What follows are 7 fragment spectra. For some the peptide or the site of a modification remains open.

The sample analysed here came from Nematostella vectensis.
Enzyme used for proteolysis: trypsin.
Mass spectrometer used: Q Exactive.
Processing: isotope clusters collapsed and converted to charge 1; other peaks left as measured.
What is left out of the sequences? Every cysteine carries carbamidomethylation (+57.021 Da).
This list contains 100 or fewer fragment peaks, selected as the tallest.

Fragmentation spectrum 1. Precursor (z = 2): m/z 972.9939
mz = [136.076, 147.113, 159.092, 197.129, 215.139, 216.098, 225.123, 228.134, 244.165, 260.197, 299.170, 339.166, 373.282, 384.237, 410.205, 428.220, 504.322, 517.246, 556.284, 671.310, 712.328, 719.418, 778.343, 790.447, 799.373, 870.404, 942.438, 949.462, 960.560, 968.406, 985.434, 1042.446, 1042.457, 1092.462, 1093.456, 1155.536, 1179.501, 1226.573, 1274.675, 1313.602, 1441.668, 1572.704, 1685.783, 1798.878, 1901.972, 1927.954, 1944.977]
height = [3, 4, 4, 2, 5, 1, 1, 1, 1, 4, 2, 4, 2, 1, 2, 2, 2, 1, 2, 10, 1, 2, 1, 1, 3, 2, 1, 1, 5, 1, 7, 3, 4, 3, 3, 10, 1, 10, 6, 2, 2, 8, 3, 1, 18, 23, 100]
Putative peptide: MAHLSMATTEEAIDALIK [low]
Observed mass: 1943.973 Da
Explained peaks:
m/z 147.113: y1
m/z 260.197: y2
m/z 373.282: y3
m/z 1274.675: y12
m/z 671.310: b6
m/z 1572.704: b15
m/z 1685.783: b16
m/z 1798.878: b17
m/z 1944.977: p

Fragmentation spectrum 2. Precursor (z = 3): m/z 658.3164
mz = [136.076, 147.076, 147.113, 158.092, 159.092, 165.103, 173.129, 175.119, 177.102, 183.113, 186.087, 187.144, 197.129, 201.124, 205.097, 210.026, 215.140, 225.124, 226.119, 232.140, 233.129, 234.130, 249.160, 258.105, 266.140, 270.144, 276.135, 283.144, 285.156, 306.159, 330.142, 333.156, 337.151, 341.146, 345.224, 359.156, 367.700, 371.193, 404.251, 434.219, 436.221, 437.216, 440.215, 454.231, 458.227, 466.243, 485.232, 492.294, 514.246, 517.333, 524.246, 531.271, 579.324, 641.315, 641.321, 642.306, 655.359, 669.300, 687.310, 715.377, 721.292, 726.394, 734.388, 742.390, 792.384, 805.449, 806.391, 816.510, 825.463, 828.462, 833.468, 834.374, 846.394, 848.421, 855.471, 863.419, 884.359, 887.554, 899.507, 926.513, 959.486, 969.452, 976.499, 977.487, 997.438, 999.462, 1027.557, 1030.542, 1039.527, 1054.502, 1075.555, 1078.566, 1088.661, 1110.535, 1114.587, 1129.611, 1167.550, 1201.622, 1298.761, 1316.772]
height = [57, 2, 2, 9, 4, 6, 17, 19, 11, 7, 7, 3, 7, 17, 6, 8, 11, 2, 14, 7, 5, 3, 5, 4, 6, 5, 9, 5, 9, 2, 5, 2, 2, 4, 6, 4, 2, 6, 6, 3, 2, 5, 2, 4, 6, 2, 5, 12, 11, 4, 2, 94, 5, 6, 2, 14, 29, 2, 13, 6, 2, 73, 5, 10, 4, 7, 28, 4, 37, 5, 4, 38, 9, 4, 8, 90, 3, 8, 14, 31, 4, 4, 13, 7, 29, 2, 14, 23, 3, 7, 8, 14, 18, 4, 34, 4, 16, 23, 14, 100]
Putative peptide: LAHDSYFYLGFQPQMR [high]
PTMs: none
Elemental formula: C92H129N23O24S
Error: -1.4 ppm
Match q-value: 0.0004
Species: Nematostella vectensis
Observed mass: 1971.927 Da
Explained peaks:
m/z 175.119: y1
m/z 306.159: y2
m/z 434.219: y3
m/z 531.271: y4
m/z 266.140: y4^2+
m/z 806.391: y6
m/z 863.419: y7
m/z 976.499: y8
m/z 437.216: b4
m/z 524.246: b5
m/z 687.310: b6
m/z 834.374: b7
m/z 997.438: b8
m/z 1110.535: b9
m/z 1167.550: b10
m/z 158.092: y1-17
m/z 514.246: y4-17
m/z 642.306: y5-17
m/z 846.394: y7-17
m/z 959.486: y8-17
m/z 669.300: b6-18
m/z 969.452: a8
m/z 333.156: GFQ internal
m/z 136.076: imm. Y

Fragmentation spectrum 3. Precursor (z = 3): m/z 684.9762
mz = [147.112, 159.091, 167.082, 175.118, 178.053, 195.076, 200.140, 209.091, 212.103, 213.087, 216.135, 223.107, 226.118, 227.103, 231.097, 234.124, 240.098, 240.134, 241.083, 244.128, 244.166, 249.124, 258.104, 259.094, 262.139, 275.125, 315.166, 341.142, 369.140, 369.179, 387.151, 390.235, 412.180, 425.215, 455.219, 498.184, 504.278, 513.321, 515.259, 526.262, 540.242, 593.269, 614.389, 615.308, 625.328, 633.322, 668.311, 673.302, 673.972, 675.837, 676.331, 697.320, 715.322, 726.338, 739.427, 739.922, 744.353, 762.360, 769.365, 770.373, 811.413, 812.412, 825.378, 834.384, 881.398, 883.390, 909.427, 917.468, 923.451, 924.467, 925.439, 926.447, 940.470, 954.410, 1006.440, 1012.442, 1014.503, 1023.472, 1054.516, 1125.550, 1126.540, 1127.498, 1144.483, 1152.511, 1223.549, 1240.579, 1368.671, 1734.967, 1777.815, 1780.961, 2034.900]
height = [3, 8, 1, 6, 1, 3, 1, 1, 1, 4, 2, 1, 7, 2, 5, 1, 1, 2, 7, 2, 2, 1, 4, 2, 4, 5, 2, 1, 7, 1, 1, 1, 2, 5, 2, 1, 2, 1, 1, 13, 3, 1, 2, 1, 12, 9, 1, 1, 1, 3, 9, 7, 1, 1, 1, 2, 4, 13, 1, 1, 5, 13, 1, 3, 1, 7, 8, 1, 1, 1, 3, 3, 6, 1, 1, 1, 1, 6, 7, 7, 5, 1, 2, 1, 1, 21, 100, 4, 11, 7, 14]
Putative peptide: EEQEKAWENFEENKDK [high]
PTMs: none
Elemental formula: C88H129N23O34
Error: -0.2 ppm
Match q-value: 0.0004
Species: Nematostella vectensis
Observed mass: 2051.907 Da
Explained peaks:
m/z 147.112: y1
m/z 262.139: y2
m/z 390.235: y3
m/z 504.278: y4
m/z 633.322: y5
m/z 762.360: y6
m/z 909.427: y7
m/z 455.219: y7^2+
m/z 1023.472: y8
m/z 1152.511: y9
m/z 769.365: y12^2+
m/z 259.094: b2
m/z 387.151: b3
m/z 715.322: b6
m/z 1144.483: b9
m/z 244.128: y2-18
m/z 615.308: y5-18
m/z 744.353: y6-18
m/z 1006.440: y8-17
m/z 825.378: y13-17^2+
m/z 1777.815: y14-17
m/z 241.083: b2-18
m/z 369.140: b3-18
m/z 498.184: b4-18
m/z 697.320: b6-18
m/z 883.390: b7-18
m/z 1012.442: b8-18
m/z 231.097: a2
m/z 515.259: EKAW internal
m/z 159.091: imm. W

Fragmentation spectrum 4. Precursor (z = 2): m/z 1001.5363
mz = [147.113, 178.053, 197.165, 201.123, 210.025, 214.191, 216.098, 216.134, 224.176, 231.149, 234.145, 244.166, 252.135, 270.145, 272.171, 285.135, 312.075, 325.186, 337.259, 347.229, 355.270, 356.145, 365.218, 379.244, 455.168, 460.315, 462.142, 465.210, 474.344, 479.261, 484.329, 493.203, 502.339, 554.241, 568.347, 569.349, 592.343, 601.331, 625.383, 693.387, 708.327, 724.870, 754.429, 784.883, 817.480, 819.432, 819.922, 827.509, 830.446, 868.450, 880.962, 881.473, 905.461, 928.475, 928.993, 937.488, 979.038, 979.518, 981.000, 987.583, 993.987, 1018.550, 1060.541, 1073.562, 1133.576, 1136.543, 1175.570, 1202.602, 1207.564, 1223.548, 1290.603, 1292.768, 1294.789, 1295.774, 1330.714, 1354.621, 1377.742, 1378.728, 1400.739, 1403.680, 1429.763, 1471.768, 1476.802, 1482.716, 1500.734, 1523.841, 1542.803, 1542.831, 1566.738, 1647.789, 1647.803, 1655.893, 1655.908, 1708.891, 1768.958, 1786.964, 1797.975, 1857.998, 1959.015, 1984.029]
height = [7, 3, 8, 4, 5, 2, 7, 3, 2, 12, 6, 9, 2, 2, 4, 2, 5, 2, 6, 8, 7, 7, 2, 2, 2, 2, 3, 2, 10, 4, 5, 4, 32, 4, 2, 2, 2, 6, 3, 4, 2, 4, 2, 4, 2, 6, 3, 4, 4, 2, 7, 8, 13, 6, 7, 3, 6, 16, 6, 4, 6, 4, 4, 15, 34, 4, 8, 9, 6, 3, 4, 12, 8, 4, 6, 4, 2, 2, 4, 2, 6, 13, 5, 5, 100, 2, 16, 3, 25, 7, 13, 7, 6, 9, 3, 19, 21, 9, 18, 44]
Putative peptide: KLLFPIDDTEHTLNAFK [high]
PTMs: none
Elemental formula: C93H144N22O27
Error: +0.5 ppm
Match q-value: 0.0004
Species: Nematostella vectensis
Observed mass: 2001.058 Da
Explained peaks:
m/z 147.113: y1
m/z 365.218: y3
m/z 479.261: y4
m/z 592.343: y5
m/z 693.387: y6
m/z 830.446: y7
m/z 1060.541: y9
m/z 1175.570: y10
m/z 1290.603: y11
m/z 1403.680: y12
m/z 1500.734: y13
m/z 1647.803: y14
m/z 937.488: y16^2+
m/z 355.270: b3
m/z 502.339: b4
m/z 827.509: b7
m/z 819.432: b14^2+
m/z 1708.891: b15
m/z 928.475: b16^2+
m/z 1482.716: y13-18
m/z 224.176: b2-18
m/z 337.259: b3-18
m/z 484.329: b4-18
m/z 214.191: a2
m/z 474.344: a4

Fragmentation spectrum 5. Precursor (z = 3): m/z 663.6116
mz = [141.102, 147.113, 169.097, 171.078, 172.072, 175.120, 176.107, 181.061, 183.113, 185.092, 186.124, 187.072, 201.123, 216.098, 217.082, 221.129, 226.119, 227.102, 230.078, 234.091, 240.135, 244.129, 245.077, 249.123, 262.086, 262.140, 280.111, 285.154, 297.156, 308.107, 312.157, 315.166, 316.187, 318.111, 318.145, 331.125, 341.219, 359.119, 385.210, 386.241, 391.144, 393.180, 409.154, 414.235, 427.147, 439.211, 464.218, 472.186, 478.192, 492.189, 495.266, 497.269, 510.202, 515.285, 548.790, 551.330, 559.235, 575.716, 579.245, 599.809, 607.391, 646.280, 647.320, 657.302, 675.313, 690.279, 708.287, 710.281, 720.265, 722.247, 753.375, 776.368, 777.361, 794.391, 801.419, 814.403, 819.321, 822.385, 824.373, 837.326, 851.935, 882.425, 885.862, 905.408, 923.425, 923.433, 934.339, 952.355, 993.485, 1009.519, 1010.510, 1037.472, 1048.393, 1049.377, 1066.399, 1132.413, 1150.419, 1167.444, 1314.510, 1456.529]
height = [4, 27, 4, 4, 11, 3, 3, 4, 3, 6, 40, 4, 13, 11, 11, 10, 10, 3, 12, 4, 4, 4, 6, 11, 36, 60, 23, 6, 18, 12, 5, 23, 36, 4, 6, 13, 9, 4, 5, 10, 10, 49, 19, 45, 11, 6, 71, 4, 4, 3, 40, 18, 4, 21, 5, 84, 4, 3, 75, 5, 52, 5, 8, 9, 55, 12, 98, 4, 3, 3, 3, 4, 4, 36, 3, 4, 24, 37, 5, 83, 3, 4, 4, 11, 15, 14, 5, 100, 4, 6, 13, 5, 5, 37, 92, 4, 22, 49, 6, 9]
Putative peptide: GKEVTCFTNDEEDAMDK [high]
PTMs: only the fixed ones
Elemental formula: C80H125N21O34S2
Error: -0.5 ppm
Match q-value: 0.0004
Species: Nematostella vectensis
Observed mass: 1987.813 Da
Explained peaks:
m/z 147.113: y1
m/z 262.140: y2
m/z 393.180: y3
m/z 464.218: y4
m/z 579.245: y5
m/z 708.287: y6
m/z 837.326: y7
m/z 952.355: y8
m/z 1066.399: y9
m/z 1167.444: y10
m/z 1314.510: y11
m/z 186.124: b2
m/z 315.166: b3
m/z 414.235: b4
m/z 515.285: b5
m/z 675.313: b6
m/z 822.385: b7
m/z 923.433: b8
m/z 1037.472: b9
m/z 244.129: y2-18
m/z 690.279: y6-18
m/z 819.321: y7-18
m/z 934.339: y8-18
m/z 1048.393: y9-18
m/z 1049.377: y9-17
m/z 1150.419: y10-17
m/z 575.716: y10-17^2+
m/z 1456.529: y12-18
m/z 169.097: b2-17
m/z 297.156: b3-18
m/z 497.269: b5-18
m/z 657.302: b6-18
m/z 386.241: a4
m/z 647.320: a6
m/z 794.391: a7
m/z 183.113: VT-18 internal
m/z 187.072: DA internal
m/z 201.123: VT internal
m/z 216.098: TN internal
m/z 217.082: DE-28 internal
m/z 221.129: FT-28 internal
m/z 230.078: ND internal
m/z 234.091: TC-28 internal
m/z 245.077: DE internal
m/z 249.123: FT internal
m/z 262.086: TC internal
m/z 280.111: CF-28 internal
m/z 308.107: CF internal
m/z 318.111: DAM internal
m/z 331.125: TND internal
m/z 359.119: NDE internal
m/z 391.144: TCF-18 internal
m/z 409.154: TCF internal
m/z 478.192: FTND internal
m/z 510.202: TCFT internal

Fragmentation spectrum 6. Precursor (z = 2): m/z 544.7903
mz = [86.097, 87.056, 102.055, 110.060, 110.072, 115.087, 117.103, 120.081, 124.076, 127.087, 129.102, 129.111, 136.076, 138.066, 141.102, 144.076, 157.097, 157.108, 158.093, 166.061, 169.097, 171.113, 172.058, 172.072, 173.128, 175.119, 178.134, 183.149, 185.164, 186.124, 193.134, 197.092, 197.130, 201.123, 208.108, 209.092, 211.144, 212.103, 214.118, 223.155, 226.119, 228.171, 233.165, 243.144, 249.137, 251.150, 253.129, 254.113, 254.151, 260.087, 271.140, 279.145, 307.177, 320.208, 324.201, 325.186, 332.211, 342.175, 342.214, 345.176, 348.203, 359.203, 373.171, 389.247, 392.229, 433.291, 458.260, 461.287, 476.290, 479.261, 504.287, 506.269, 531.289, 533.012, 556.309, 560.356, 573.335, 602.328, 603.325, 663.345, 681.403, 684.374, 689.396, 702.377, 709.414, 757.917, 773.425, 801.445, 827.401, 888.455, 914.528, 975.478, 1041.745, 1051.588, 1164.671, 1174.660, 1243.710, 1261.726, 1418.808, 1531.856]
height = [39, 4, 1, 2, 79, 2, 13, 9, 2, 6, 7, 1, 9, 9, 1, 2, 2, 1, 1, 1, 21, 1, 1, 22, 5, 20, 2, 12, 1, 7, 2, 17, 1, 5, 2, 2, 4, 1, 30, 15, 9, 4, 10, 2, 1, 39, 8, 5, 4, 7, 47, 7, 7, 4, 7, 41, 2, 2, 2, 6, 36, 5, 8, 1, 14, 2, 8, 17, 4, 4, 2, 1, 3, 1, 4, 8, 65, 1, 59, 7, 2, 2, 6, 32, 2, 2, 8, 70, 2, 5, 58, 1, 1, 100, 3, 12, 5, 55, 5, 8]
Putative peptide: LSDGLPFPSR [fairly high]
PTMs: none
Elemental formula: C49H77N13O15
Error: -0.1 ppm
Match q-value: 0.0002
Species: Nematostella vectensis
Observed mass: 1087.566 Da
Explained peaks:
m/z 175.119: y1
m/z 359.203: y3
m/z 506.269: y4
m/z 603.325: y5
m/z 773.425: y7
m/z 888.455: y8
m/z 975.478: y9
m/z 201.123: b2
m/z 373.171: b4
m/z 157.108: y1-18
m/z 158.093: y1-17
m/z 342.175: y3-17
m/z 173.128: a2
m/z 345.176: a4
m/z 86.097: imm. L/I
m/z 120.081: imm. F

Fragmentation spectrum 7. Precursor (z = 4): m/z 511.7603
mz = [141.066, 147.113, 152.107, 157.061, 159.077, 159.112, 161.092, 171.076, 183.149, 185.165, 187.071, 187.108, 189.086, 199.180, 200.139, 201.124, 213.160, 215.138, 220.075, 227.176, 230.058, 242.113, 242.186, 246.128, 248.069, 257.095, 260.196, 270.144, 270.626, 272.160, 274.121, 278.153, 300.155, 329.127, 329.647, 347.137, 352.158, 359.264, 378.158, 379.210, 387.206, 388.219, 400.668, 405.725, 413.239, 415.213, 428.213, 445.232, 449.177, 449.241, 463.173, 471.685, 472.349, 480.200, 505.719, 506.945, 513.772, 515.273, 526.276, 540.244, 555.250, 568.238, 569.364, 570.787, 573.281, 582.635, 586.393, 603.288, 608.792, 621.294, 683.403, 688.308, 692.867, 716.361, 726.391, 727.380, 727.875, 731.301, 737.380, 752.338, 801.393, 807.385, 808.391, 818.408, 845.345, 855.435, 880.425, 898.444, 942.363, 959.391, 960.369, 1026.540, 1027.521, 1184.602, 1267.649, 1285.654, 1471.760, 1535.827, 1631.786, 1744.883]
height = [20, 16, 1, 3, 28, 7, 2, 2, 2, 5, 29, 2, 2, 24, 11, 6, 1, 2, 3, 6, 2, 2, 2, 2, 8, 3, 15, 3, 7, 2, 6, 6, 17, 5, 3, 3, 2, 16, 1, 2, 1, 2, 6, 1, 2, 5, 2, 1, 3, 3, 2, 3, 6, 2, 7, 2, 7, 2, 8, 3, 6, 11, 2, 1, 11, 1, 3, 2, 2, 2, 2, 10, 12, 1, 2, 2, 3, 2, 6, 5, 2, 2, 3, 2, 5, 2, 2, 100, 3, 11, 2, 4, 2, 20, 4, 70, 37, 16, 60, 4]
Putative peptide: GEIICSVTSAKPLDASHMK [high]
PTMs: only the fixed ones
Elemental formula: C86H146N24O29S2
Error: -0.4 ppm
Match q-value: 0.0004
Species: Nematostella vectensis
Observed mass: 2043.012 Da
Explained peaks:
m/z 147.113: y1
m/z 278.153: y2
m/z 415.213: y3
m/z 688.308: y6
m/z 801.393: y7
m/z 898.444: y8
m/z 1026.540: y9
m/z 513.772: y9^2+
m/z 1184.602: y11
m/z 1285.654: y12
m/z 692.867: y13^2+
m/z 1631.786: y15
m/z 1744.883: y16
m/z 187.071: b2
m/z 300.155: b3
m/z 413.239: b4
m/z 880.425: y8-18
m/z 1267.649: y12-18
m/z 807.385: y15-18^2+
m/z 159.077: a2
m/z 272.160: a3
m/z 159.112: SV-28 internal
m/z 161.092: TS-28 internal
m/z 171.076: TS-18 internal
m/z 187.108: SV internal
m/z 189.086: TS internal
m/z 199.180: II-28 internal
m/z 200.139: AK internal
m/z 201.124: VT internal
m/z 220.075: CS-28 internal
m/z 227.176: II internal
m/z 230.058: CS-18 internal
m/z 246.128: IC-28 internal
m/z 248.069: CS internal
m/z 274.121: IC internal
m/z 329.127: CSV-18 internal
m/z 347.137: CSV internal
m/z 387.206: IIC internal
m/z 388.219: TSAK internal
m/z 621.294: PLDASH internal